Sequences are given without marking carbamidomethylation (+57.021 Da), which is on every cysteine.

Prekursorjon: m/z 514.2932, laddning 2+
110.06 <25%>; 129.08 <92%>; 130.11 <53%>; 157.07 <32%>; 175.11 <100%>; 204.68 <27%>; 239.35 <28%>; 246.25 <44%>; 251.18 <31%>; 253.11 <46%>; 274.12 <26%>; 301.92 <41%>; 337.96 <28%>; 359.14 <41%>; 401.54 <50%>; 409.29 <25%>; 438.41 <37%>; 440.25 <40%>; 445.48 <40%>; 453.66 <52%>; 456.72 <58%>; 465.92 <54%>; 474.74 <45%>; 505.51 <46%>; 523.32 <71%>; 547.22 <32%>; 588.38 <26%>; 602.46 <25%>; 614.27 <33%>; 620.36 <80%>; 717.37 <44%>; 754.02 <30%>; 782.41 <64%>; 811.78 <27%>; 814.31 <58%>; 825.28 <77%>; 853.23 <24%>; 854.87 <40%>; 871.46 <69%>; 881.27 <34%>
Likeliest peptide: RGPPPPPPGR (confidence 99%)
Precursor error: -0.4 ppm; Cleavages seen: 7 of 9; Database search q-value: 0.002; Stretches of unproven order: P7-G9
Identified fragments: {"129.08": "a1", "157.07": "y1-H2O", "175.11": "y1", "359.14": "y7++", "409.29": "y4-NH3", "505.51": "p-H2O++", "523.32": "y5", "602.46": "b6", "620.36": "y6", "717.37": "y7", "814.31": "y8", "871.46": "y9"}

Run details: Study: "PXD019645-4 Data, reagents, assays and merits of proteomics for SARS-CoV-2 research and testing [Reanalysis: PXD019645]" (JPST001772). For digestion, trypsin was used. These spectra were measured on Orbitrap Fusion Lumos. Fragment m/z values are accurate only to about 0.5.